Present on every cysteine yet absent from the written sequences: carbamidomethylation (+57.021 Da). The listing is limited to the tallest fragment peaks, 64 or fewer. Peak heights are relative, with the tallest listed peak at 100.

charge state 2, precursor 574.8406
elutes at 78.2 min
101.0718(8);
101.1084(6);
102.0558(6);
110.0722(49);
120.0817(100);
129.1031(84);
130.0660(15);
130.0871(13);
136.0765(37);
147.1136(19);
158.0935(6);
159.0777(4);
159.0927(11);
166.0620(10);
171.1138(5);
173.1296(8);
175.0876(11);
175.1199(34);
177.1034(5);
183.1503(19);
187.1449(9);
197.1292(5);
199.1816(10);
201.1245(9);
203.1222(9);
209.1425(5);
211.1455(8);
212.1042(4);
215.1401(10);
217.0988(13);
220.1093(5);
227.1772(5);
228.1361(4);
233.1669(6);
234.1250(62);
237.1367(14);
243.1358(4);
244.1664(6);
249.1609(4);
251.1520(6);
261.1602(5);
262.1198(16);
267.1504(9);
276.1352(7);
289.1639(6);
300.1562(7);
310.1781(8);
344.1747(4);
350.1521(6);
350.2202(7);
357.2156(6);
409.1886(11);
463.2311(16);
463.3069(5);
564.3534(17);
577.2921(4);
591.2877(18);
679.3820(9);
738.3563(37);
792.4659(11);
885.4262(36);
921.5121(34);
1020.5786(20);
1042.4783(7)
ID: KVEIDYLLR
Est. probability: 99%
Chemical formula: C53H89N13O15 | Calculated monoisotopic mass: 1147.6601 Da | Mass error: +5.7 ppm | Bonds covered: 6 of 8 | Protein's organism: Candida albicans
What each peak is: a(1) at 101.11, imm(E) at 102.06, imm(Y) at 136.08, y(1)-NH3 at 158.09, y(1) at 175.12, b(2)-NH3 at 211.15, b(3) at 357.22, y(4) at 564.35, y(5) at 679.38, y(6) at 792.47, y(7) at 921.51, y(8) at 1020.58

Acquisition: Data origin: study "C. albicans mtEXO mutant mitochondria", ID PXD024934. Species of origin: Candida albicans. Sample details: material: isolated mitochondria; extract: FASP trypsin digest. Digestion: trypsin. These are HCD spectra acquired on LTQ Orbitrap Elite.